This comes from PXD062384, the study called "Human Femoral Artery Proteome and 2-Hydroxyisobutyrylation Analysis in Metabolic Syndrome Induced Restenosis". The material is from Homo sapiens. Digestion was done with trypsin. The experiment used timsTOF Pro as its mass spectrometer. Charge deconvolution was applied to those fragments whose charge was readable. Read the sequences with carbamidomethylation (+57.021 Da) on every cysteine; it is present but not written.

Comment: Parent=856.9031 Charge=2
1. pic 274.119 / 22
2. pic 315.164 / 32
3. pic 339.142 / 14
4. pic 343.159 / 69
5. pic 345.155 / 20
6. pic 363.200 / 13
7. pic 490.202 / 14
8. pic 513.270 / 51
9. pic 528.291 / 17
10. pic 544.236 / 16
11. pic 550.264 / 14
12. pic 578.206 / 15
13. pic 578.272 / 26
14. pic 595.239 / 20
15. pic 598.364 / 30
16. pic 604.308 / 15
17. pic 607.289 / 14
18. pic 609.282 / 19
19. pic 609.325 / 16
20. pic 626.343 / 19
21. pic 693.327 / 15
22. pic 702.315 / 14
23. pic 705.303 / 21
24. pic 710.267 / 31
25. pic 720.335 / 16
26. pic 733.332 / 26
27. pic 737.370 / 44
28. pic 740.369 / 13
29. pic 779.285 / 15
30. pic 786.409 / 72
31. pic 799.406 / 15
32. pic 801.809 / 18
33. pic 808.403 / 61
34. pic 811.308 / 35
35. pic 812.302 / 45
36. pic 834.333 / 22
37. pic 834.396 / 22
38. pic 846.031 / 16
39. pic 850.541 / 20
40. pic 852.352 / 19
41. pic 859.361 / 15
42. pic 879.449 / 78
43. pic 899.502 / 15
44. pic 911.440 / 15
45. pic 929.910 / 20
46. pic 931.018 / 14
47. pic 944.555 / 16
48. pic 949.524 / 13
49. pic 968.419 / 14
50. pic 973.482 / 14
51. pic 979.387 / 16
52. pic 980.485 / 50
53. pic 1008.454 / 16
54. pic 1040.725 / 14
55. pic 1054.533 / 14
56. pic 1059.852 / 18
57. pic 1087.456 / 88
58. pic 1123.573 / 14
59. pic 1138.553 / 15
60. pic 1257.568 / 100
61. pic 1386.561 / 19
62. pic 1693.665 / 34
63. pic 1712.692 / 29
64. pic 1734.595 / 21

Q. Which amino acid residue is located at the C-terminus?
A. Arginine (R)

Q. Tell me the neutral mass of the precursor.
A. 1711.792 Da, where the mass equals 2 times (m/z − 1.00728).

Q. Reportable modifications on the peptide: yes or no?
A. No modifications to list.

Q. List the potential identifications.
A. VNEIGIYLTDCMER (0.99)

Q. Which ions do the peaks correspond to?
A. 315.164 a3 | 343.159 b3 | 490.202 int LTDC | 513.270 b5 | 544.236 y8++ | 578.206 y4-NH3 | 595.239 y4 | 609.325 b6-NH3 | 626.343 b6 | 710.267 y5 | 811.308 y6 | 1087.456 y8 | 1257.568 y10